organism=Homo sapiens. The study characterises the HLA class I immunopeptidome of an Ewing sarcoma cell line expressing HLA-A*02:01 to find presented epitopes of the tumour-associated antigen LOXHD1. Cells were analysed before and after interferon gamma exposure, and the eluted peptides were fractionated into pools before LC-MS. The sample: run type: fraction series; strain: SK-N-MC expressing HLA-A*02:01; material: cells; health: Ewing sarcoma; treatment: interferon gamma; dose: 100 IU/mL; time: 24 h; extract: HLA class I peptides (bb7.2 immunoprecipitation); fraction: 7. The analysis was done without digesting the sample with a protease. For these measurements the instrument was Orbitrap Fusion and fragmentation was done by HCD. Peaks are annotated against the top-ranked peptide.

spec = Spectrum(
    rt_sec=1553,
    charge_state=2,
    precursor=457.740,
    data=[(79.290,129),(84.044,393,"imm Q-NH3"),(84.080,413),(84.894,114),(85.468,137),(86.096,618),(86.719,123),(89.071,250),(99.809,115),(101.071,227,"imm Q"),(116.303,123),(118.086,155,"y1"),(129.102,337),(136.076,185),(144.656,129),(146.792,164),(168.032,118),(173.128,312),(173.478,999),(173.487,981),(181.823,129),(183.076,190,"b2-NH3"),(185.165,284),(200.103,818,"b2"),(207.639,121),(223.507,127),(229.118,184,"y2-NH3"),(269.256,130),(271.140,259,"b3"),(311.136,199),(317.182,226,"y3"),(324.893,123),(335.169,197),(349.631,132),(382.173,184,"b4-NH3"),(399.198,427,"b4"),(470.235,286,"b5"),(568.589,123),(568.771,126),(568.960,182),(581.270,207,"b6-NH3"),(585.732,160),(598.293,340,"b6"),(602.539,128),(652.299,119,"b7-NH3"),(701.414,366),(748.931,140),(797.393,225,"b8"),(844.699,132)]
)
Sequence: AQAQAQAQV, probability 0.99
PTMs: none
Molecular formula: C37H63N13O14
Monoisotopic mass: 913.4617 Da
Intensity explained: 35%
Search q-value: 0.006
Measured neutral mass: 913.465 Da